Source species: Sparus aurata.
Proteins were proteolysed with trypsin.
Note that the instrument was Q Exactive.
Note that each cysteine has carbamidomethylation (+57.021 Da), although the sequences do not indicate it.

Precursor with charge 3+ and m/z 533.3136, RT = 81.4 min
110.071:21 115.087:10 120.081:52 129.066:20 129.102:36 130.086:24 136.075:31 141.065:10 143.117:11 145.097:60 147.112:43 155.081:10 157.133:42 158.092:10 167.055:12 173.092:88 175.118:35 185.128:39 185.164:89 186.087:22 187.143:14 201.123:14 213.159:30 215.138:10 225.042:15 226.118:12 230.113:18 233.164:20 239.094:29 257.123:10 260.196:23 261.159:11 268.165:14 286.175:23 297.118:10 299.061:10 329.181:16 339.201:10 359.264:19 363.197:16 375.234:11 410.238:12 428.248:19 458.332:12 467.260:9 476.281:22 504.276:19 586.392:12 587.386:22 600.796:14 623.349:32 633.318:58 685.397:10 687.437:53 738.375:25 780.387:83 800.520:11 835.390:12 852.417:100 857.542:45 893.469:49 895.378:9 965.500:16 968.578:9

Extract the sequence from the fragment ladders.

Neutral precursor mass: 1596.919 Da, from m/z 533.3136 at charge 3+.

Starting from water plus a proton (19.018), the y series reads from the C-terminus:
y1 147.112: +128.094 = K
y2 260.196: +113.084 = L/I
y3 359.264: +99.068 = V
y4 458.332: +99.068 = V
y5 586.392: +128.060 = Q
y6 687.437: +101.045 = T
y7 800.520: +113.083 = L/I
y8 857.542: +57.022 = G
Gap from the last y ion to MH+: 740.38 = an unread stretch

b ladder, starting at 1.007 for a proton, read from the N-terminus:
b2 185.128: +184.121 = a gap consistent with A + L/I
b3 286.175: +101.047 = T
b5 428.248: +142.073 = possibly A + A

Given the precursor mass, the b ion at 428.248 and the y ion at 857.542 break bonds that are 313.14 apart: an unread stretch

That gives (184.121 Da)T(142.073 Da)(313.14 Da)GLTQVVLK; these steps do not settle the rest. Mass does not tell L from I, so L stands for either.

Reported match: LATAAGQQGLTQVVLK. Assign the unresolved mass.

Gap 184.121 -> LA (184.121)
Gap 142.073 -> AA (142.074)
Gap 313.14 -> GQQ (313.139)
The peptide's calculated mass is 1596.920 Da.

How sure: almost certain
Peaks accounted for: 129.10 is y(1)-18, 130.09 is y(1)-17, 147.11 is y(1), 157.13 is a(2), 185.13 is b(2), 257.12 is internal AGQ, 260.20 is y(2), 268.17 is b(3)-18, 286.18 is b(3), 329.18 is internal TQV, 339.20 is b(4)-18, 359.26 is y(3), 410.24 is b(5)-18, 428.25 is b(5), 458.33 is y(4), 467.26 is b(6)-18, 586.39 is y(5), 687.44 is y(6), 800.52 is y(7), 857.54 is y(8), 968.58 is y(9)-17
Probable second peptide in the scan: VLNDFLSTR/2 at m/z 532.79, with 175.12 is y(1), 213.16 is b(2), 363.20 is y(3), 476.28 is y(4), 623.35 is y(5), 738.38 is y(6), 852.42 is y(7), 965.50 is y(8)